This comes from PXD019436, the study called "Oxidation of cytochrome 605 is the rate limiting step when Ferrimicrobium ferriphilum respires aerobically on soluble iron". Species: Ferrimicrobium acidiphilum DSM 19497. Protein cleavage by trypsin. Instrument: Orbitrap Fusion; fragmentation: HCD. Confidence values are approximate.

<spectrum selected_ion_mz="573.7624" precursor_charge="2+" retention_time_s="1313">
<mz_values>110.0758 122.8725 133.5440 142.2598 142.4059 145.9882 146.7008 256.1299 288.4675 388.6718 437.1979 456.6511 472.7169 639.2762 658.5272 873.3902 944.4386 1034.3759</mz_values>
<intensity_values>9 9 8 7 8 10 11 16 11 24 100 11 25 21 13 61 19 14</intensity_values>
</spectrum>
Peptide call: TTAPHDDSFR
Match probability: 90%
Chemical formula: C48H71N15O18; Calculated monoisotopic mass: 1145.5102 Da; Intensity explained: 65%; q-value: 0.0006; Protein match: Lipoprotein (FEAC_01830, A0A0D8FYD6); Observed mass: 1145.510 Da; Stretches of unproven order: D6-R10
Annotated peaks: 256.1299: b3-H2O+, 388.6718: y6++, 437.1979: y7++, 472.7169: y8++, 639.2762: y5+, 873.3902: y7+